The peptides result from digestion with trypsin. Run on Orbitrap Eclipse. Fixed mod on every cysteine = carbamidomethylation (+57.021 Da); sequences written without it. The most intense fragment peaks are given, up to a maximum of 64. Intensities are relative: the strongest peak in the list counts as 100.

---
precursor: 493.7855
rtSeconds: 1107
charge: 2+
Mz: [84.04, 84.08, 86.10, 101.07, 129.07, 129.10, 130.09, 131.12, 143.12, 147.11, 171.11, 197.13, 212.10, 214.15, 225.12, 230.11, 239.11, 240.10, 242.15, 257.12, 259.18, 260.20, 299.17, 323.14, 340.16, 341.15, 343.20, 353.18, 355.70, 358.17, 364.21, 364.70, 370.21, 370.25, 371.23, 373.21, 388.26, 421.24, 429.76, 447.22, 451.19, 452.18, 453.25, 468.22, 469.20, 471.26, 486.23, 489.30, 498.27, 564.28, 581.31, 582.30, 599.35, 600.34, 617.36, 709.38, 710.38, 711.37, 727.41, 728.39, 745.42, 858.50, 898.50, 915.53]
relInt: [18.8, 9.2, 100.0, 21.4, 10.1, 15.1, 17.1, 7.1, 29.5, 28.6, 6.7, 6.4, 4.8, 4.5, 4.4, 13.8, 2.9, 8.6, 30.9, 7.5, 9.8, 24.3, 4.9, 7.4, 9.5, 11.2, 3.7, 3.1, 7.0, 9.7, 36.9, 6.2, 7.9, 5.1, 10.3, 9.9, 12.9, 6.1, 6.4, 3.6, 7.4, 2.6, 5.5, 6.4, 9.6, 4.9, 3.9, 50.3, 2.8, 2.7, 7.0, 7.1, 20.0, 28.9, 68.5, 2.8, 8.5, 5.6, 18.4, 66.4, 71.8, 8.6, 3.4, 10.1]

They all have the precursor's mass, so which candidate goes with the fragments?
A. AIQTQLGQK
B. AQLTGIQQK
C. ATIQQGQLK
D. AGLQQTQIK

Choose D, AGLQQTQIK. Matched fragment ions of the b and y series: 2 for A, 3 for B, 4 for C and 14 for D.

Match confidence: 0.99
Ions assigned: 84.04 -> imm. Q-NH3; 84.08 -> imm. K-NH3; 86.10 -> imm. L/I; 101.07 -> a(2); 129.07 -> b(2); 129.10 -> y(1)-H2O; 130.09 -> y(1)-NH3; 143.12 -> int(GL-CO); 147.11 -> y(1); 171.11 -> int(GL); 212.10 -> int(QT-H2O); 214.15 -> a(3); 230.11 -> int(QT); 242.15 -> b(3); 257.12 -> int(QQ); 260.20 -> y(2); 299.17 -> int(GLQ); 340.16 -> int(QQT-H2O); 343.20 -> int(TQI); 353.18 -> b(4)-NH3; 358.17 -> int(QQT); 364.21 -> y(6)-H2O++; 364.70 -> y(6)-NH3++; 370.21 -> b(4); 370.25 -> y(3)-H2O; 371.23 -> y(3)-NH3; 373.21 -> y(6)++; 388.26 -> y(3); 421.24 -> y(7)-NH3++; 429.76 -> y(7)++; 486.23 -> int(QQTQ); 489.30 -> y(4); 498.27 -> b(5); 599.35 -> y(5)-H2O; 600.34 -> y(5)-NH3; 617.36 -> y(5); 727.41 -> y(6)-H2O; 728.39 -> y(6)-NH3; 745.42 -> y(6); 858.50 -> y(7); 898.50 -> y(8)-NH3; 915.53 -> y(8)